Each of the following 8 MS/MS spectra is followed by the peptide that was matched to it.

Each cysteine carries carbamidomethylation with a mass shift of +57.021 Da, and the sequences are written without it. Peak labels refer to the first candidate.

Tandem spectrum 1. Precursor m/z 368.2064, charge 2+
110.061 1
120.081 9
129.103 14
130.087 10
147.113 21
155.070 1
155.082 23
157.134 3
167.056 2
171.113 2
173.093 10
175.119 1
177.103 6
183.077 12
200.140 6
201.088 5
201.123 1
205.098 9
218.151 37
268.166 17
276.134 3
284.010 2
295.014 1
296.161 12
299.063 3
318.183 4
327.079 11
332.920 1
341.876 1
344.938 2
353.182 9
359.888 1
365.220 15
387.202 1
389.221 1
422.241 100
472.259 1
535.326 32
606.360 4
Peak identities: 120.081 is imm F | 129.103 is y1-H2O+ | 130.087 is y1-NH3+ | 147.113 is y1+ | 171.113 is int(LG) | 173.093 is a2+ | 177.103 is int(GF-CO) | 183.077 is b2-H2O+ | 200.140 is y2-H2O+ | 201.088 is b2+ | 201.123 is y2-NH3+ | 205.098 is int(GF) | 218.151 is y2+ | 268.166 is y5++ | 276.134 is int(GFA) | 296.161 is b3-H2O+ | 318.183 is int(LGF) | 353.182 is b4-H2O+ | 365.220 is y3+ | 389.221 is int(ALGF) | 422.241 is y4+ | 535.326 is y5+ | 606.360 is y6+
Hits: {"Q(deam)ALGFAK": "very strong, 99%"}
Formula: C34H54N8O10
Mass error: +2.7 ppm

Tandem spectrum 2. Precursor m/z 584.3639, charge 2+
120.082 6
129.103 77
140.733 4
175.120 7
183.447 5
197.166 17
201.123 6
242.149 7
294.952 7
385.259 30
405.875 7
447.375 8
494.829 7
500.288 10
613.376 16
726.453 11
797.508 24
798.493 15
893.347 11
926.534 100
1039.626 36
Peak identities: 175.120 is y1+ | 385.259 is y3+ | 500.288 is y4+ | 613.376 is y5+ | 726.453 is y6+ | 797.508 is y7+ | 926.534 is y8+ | 1039.626 is y9+
Hits: {"KIEALLN(deam)LPR": "very strong, 99%"}
Formula: C53H94N14O15
Mass error: +9.4 ppm

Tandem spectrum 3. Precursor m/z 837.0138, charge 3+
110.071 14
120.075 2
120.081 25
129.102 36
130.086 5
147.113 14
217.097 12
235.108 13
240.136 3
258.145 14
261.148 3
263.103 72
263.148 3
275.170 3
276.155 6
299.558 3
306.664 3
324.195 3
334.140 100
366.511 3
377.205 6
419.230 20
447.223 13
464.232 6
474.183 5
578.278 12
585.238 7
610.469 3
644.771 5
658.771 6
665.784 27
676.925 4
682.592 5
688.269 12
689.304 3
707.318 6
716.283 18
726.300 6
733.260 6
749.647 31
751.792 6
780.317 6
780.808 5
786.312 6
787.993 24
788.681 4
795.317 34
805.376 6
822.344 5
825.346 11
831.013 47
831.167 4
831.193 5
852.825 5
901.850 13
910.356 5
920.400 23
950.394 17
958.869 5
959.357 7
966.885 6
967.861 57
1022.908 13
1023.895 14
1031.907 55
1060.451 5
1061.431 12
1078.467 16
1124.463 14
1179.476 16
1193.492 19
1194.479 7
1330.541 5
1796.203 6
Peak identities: 110.071 is imm H | 120.081 is imm F | 129.102 is y1-H2O+ | 130.086 is y1-NH3+ | 147.113 is y1+ | 235.108 is a2+ | 258.145 is y2-H2O+ | 263.103 is b2+ | 276.155 is y2+ | 334.140 is b3+ | 377.205 is y3+ | 419.230 is a4+ | 447.223 is b4+ | 464.232 is y4+ | 474.183 is int(KDDD) | 578.278 is y5+ | 658.771 is b12++ | 665.784 is y11++ | 689.304 is y6-H2O+ | 707.318 is y6+ | 716.283 is b13++ | 749.647 is y20+++ | 751.792 is y13++ | 780.317 is b14++ | 786.312 is y14-H2O++ | 787.993 is y21+++ | 795.317 is y14++ | 805.376 is b7+ | 831.013 is precursor-H2O+++ | 852.825 is y15++ | 901.850 is b16++ | 910.356 is y16++ | 920.400 is b8+ | 950.394 is y8+ | 958.869 is y17-H2O++ | 959.357 is y17-NH3++ | 967.861 is y17++ | 1022.908 is y18-H2O++ | 1031.907 is y18++ | 1060.451 is y9-H2O+ | 1061.431 is y9-NH3+ | 1078.467 is y9+ | 1179.476 is b11+ | 1193.492 is y10+ | 1330.541 is y11+
Hits: {"FDALKDDDSGDHDQNEENSTQ(deam)K": "very strong, 98%"}
Formula: C100H149N29O47
Mass error: +1.4 ppm

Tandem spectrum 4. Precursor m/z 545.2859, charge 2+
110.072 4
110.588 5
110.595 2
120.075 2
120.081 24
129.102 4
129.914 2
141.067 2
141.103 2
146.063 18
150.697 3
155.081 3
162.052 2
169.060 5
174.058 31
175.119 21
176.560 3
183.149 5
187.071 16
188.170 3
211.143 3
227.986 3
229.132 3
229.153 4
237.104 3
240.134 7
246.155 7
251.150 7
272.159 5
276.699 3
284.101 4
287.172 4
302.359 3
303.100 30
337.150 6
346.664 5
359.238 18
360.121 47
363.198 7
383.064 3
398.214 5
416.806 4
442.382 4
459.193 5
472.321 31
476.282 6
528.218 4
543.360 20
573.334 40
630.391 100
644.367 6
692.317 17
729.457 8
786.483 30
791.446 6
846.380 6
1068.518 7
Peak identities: 175.119 is y1+ | 229.132 is y2-NH3+ | 246.155 is y2+ | 272.159 is int(SAL) | 359.238 is y3+ | 472.321 is y4+ | 543.360 is y5+ | 630.391 is y6+ | 729.457 is y7+ | 786.483 is y8+
Hits: {"(carb)-MEGVSALLAR": "strong, 90%"}
Formula: C45H80N14O15S
Mass error: -7.0 ppm

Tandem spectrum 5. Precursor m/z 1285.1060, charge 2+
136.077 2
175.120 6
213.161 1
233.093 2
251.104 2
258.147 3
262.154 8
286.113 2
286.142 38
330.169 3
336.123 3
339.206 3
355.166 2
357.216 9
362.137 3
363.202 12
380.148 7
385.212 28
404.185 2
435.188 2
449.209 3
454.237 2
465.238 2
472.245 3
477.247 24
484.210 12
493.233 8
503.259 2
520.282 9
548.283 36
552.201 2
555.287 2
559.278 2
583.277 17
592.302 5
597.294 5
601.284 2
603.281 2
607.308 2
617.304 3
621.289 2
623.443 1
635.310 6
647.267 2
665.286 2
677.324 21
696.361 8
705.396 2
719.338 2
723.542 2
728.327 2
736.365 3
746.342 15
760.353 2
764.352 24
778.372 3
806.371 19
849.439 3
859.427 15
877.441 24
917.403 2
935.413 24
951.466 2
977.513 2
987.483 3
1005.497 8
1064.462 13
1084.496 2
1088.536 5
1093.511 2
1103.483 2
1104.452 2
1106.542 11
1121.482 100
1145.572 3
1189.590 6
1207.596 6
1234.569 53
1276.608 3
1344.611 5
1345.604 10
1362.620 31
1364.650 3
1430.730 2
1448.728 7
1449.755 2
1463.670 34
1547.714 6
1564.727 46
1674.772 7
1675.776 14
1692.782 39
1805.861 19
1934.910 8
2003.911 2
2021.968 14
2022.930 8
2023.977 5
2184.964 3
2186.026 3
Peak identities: 136.077 is imm Y | 175.120 is y1+ | 213.161 is int(LV) | 233.093 is int(YS-H2O) | 251.104 is int(YS) | 258.147 is a3+ | 262.154 is y2+ | 286.142 is b3+ | 330.169 is int(SEI) | 357.216 is a4+ | 362.137 is int(YSE-H2O) | 363.202 is y3+ | 380.148 is int(YSE) | 385.212 is b4+ | 472.245 is int(EIQT) | 477.247 is y4+ | 493.233 is int(YSEI) | 548.283 is y5+ | 617.304 is b6-H2O+ | 635.310 is b6+ | 677.324 is y6+ | 746.342 is b7-H2O+ | 764.352 is b7+ | 806.371 is y7+ | 849.439 is a8+ | 859.427 is b8-H2O+ | 877.441 is b8+ | 917.403 is y8-H2O+ | 935.413 is y8+ | 987.483 is b9-H2O+ | 1005.497 is b9+ | 1064.462 is y9+ | 1084.496 is y19-NH3++ | 1088.536 is b10-H2O+ | 1103.483 is y10-H2O+ | 1104.452 is y10-NH3+ | 1106.542 is b10+ | 1121.482 is y10+ | 1189.590 is b11-H2O+ | 1207.596 is b11+ | 1234.569 is y11+ | 1276.608 is precursor-NH3++ | 1344.611 is y12-H2O+ | 1345.604 is y12-NH3+ | 1362.620 is y12+ | 1430.730 is b13-H2O+ | 1448.728 is b13+ | 1463.670 is y13+ | 1547.714 is y14-NH3+ | 1564.727 is y14+ | 1674.772 is y15-H2O+ | 1675.776 is y15-NH3+ | 1692.782 is y15+ | 1805.861 is y16+ | 1934.910 is y17+ | 2003.911 is b18-H2O+
Hits: {"GDLVYSEIQTTQLGEEEEANTSR": "very strong, 99%"}
Formula: C106H169N29O45
Mass error: +5.7 ppm

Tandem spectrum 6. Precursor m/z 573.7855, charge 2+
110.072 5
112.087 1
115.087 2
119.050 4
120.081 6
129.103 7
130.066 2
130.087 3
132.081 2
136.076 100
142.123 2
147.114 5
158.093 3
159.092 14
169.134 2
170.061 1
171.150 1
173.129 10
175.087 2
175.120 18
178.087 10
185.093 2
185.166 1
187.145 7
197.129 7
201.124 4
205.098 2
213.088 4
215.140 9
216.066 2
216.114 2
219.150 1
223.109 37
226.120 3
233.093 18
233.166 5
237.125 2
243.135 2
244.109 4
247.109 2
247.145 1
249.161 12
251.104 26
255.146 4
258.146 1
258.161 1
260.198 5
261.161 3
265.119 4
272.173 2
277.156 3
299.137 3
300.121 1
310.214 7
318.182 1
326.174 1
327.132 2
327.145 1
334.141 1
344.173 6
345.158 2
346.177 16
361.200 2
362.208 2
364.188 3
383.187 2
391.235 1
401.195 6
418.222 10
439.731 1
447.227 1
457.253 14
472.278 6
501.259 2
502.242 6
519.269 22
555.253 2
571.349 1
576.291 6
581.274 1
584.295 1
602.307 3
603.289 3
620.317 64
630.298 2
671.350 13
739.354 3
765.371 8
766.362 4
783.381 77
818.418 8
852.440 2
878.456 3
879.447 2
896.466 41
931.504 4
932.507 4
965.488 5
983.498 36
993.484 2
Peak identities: 112.087 is imm R-NH3 | 136.076 is imm Y | 158.093 is y1-NH3+ | 159.092 is imm W | 173.129 is int(SL-CO) | 175.120 is y1+ | 201.124 is int(SL) | 216.114 is int(GW-CO) | 223.109 is a2+ | 233.093 is b2-H2O+ | 237.125 is int(YT-CO) | 244.109 is int(GW) | 247.109 is int(YT-H2O) | 249.161 is int(LY-CO) | 251.104 is b2+ | 265.119 is int(YT) | 277.156 is int(LY) | 327.145 is int(TGW-H2O) | 344.173 is y2-NH3+ | 345.158 is int(TGW) | 346.177 is b3-H2O+ | 361.200 is y2+ | 364.188 is b3+ | 383.187 is y6-H2O++ | 401.195 is y3-NH3+ | 418.222 is y3+ | 439.731 is y7-H2O++ | 501.259 is y4-H2O+ | 502.242 is y4-NH3+ | 519.269 is y4+ | 602.307 is y5-H2O+ | 603.289 is y5-NH3+ | 620.317 is y5+ | 765.371 is y6-H2O+ | 766.362 is y6-NH3+ | 783.381 is y6+ | 878.456 is y7-H2O+ | 879.447 is y7-NH3+ | 896.466 is y7+ | 965.488 is y8-H2O+ | 983.498 is y8+
Hits: {"YSLYTTGWR": "very strong, 99%"}
Formula: C54H75N13O15
Mass error: +5.1 ppm

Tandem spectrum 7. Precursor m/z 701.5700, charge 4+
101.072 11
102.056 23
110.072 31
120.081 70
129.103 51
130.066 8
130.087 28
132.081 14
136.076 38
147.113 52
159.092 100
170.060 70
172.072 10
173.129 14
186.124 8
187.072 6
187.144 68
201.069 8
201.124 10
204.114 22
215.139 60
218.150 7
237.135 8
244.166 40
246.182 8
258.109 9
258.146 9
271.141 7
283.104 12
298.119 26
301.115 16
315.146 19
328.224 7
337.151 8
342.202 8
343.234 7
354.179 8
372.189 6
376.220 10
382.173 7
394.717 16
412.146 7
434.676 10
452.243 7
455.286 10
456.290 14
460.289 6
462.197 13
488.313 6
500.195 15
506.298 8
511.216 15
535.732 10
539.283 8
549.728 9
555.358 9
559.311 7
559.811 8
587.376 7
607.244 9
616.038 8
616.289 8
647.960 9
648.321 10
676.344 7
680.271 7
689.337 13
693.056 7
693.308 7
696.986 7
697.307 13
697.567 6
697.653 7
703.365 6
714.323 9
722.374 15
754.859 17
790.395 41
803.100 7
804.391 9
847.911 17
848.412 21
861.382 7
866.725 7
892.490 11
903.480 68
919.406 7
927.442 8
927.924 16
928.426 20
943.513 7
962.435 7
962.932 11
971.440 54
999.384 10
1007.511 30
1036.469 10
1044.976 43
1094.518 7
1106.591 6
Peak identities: 101.072 is imm Q | 102.056 is imm E | 110.072 is imm H | 120.081 is imm F | 129.103 is y1-H2O+ | 130.087 is y1-NH3+ | 136.076 is imm Y | 147.113 is y1+ | 159.092 is imm W | 172.072 is int(GN) | 187.072 is int(EG) | 258.109 is int(QE) | 258.146 is y2-NH3+ | 271.141 is int(GNV) | 283.104 is int(EGN-H2O) | 298.119 is b2-NH3+ | 301.115 is int(EGN) | 315.146 is b2+ | 376.220 is y3+ | 539.283 is y4+ | 647.960 is y16+++ | 676.344 is y5+ | 689.337 is y11++ | 696.986 is y17+++ | 714.323 is b6+ | 754.859 is y12++ | 804.391 is y13++ | 847.911 is y14++ | 848.412 is y14++ isotope | 919.406 is y15-NH3++ | 927.442 is y7+ | 927.924 is y15++ | 928.426 is y15++ isotope | 962.435 is y16-H2O++ | 962.932 is y16-NH3++ | 971.440 is y16++ | 1036.469 is y17-NH3++ | 1044.976 is y17++ | 1094.518 is y18++
Hits: {"WQEGNVFSCSVMHEALHNHYTQK picked at isotope +1": "strong, 90%"}
Formula: C122H176N36O37S2

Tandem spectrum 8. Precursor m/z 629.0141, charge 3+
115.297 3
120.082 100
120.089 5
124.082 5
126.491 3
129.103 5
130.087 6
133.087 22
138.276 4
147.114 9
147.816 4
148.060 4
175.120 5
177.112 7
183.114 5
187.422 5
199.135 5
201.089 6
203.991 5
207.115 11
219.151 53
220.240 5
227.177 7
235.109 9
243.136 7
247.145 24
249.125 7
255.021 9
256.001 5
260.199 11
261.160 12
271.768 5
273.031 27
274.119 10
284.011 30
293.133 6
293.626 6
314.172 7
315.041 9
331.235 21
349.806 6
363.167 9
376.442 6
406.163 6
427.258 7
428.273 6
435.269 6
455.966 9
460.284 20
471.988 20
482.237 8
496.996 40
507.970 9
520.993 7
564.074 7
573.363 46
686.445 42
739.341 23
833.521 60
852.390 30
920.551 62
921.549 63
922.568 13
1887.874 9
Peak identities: 120.082 is imm F | 129.103 is y1-H2O+ | 130.087 is y1-NH3+ | 147.114 is y1+ | 201.089 is int(AE) | 207.115 is int(SF-CO) | 219.151 is a2+ | 227.177 is int(LL) | 235.109 is int(SF) | 243.136 is int(LE) | 247.145 is b2+ | 260.199 is y2+ | 261.160 is int(FL) | 314.172 is int(LEA) | 331.235 is y3+ | 363.167 is int(GSFA) | 427.258 is int(LLEA) | 460.284 is y4+ | 573.363 is y5+ | 686.445 is y6+ | 833.521 is y7+ | 852.390 is b8+ | 920.551 is y8+ | 921.549 is y8+ isotope
Hits: {"VFGSFAENLSFLLEALK": "very strong, 99%"}
Formula: C90H137N19O25
Mass error: +9.1 ppm

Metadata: Species of origin: Homo sapiens. Proteins were subjected to digestion with trypsin. The experiment used HCD for fragmentation.